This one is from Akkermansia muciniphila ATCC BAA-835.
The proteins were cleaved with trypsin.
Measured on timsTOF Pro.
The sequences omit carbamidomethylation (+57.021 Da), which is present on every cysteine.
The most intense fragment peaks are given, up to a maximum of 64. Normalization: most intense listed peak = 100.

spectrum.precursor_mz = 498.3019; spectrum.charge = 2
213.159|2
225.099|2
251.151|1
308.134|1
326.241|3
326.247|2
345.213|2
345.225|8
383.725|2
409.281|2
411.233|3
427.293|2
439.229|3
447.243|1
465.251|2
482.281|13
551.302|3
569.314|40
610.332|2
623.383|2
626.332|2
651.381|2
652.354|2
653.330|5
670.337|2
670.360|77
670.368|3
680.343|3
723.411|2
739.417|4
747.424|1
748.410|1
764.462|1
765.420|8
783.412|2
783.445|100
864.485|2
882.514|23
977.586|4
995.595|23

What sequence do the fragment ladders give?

The neutral mass of the precursor (m/z 498.3019, 2+) is 994.589 Da.

The y-ion series, read from the C-terminus, with a start of 19.018 (water plus a proton):
y 345.225: +326.207 = a gap, not read here
y 482.281: +137.056 = H
y 569.314: +87.033 = S
y 670.360: +101.046 = T
y 783.445: +113.085 = L/I
y 882.514: +99.069 = V
Between the last y ion and the whole peptide (MH+): 113.08 = L/I

In the b series, reading runs from the N-terminus and begins at a proton (1.007):
b2 213.159: +212.152 = possibly L/I + V (order not shown)
b3 326.241: +113.082 = L/I
b4 427.293: +101.052 = T
b6 651.381: +224.088 = possibly H + S (order not shown)
b7 764.462: +113.081 = L/I
From the end of the b ladder to the whole peptide (MH+, less water): 213.12 = possibly G + R, or N + V (order not shown)

Combined: LVLTSHL{213.12}. These steps give only the mass of each gap. Each L may be isoleucine.

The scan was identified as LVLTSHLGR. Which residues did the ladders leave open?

213.12 = GR (calculated 213.123)
Total: 994.592 Da calculated, 994.589 Da from the precursor.

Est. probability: 0.99
Peak annotations: 213.159 b2, 225.099 internal-SH, 251.151 internal-HL, 326.241 b3, 345.225 y3, 409.281 b4-H2O, 427.293 b4, 439.229 internal-LTSH, 465.251 y4-NH3, 482.281 y4, 551.302 y5-H2O, 569.314 y5, 623.383 a6, 651.381 b6, 652.354 y6-H2O, 653.330 y6-NH3, 670.360 y6, 764.462 b7, 783.445 y7, 882.514 y8, 995.595 prec